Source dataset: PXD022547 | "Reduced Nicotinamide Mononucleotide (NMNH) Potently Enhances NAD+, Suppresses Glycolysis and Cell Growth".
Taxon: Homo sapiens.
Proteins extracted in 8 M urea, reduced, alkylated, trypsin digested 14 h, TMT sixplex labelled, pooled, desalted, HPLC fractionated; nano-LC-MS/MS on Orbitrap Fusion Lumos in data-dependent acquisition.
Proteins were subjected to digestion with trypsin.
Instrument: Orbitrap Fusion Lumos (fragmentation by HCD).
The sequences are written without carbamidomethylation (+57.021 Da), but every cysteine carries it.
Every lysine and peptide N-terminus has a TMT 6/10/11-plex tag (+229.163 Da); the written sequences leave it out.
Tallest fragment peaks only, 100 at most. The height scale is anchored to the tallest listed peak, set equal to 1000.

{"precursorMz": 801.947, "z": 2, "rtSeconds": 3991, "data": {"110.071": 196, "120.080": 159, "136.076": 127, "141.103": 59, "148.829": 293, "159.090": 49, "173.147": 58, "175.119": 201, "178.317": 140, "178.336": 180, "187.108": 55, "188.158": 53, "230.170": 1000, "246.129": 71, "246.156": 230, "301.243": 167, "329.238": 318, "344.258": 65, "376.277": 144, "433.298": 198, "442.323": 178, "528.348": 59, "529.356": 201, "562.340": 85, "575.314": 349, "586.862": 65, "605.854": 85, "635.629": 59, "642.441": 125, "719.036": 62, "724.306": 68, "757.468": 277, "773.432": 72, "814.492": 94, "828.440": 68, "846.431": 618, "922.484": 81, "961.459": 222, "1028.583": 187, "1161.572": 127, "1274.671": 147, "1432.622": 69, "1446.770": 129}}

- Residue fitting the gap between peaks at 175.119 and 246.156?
  Peak-to-peak difference 71.037; matches alanine (A), residue mass 71.037.

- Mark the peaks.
  175.119 (y1 +R), 246.156 (y2 +A), 575.314 (y5 +VTE), 846.431 (y8 +GVD), 961.459 (y9 +N(deam)), 1161.572 (y11 +SI), 1274.671 (y12 +L), 329.238 (b1 +V), 442.323 (b2 +L), 529.356 (b3 +S), 642.441 (b4 +I), 757.468 (b5 +N(deam)), 814.492 (b6 +G), 1028.583 (b8 +VD), 301.243 (a1), 230.170 (whole tag)

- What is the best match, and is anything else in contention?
  VLSIN(deam)GVDVTEAR, 99%

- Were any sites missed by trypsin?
  Zero missed sites.

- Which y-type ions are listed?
  y1, y2, y5, y8, y9, y11 and y12.